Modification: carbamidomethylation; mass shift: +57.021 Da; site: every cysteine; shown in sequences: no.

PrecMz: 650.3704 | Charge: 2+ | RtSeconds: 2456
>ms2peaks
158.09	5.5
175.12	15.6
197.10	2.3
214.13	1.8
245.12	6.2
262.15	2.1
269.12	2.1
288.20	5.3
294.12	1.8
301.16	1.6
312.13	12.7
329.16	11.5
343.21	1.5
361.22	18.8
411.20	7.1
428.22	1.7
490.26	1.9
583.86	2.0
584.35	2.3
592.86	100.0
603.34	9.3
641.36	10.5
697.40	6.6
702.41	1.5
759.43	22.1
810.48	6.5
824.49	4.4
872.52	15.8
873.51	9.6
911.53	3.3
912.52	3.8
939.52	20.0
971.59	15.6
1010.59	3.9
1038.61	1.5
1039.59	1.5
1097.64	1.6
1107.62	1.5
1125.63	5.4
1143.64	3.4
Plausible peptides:
- DGRVLGVLEVSR | 0.99
Modifications: none
Monoisotopic mass: 1298.7306 Da
Precursor error: -3.4 ppm
Residues whose order the peaks leave open: G2-R3
Fragment matches: y1-NH3 = 158.09 | y1 = 175.12 | int GR = 214.13 | y2-NH3 = 245.12 | y2 = 262.15 | a3 = 301.16 | b3-NH3 = 312.13 | b3 = 329.16 | y3-H2O = 343.21 | y3 = 361.22 | b4-NH3 = 411.20 | b4 = 428.22 | y4 = 490.26 | y11-H2O++ = 583.86 | y11-H2O++ isotope = 584.35 | y11++ = 592.86 | y5 = 603.34 | precursor-H2O++ = 641.36 | b7 = 697.40 | y6 = 702.41 | y7 = 759.43 | b8 = 810.48 | y8 = 872.52 | a9 = 911.53 | a9 isotope = 912.52 | b9 = 939.52 | y9 = 971.59 | b11-H2O = 1107.62 | b11 = 1125.63

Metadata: Sample origin: Homo sapiens. Proteins were proteolysed with trypsin. Ions fragmented via HCD.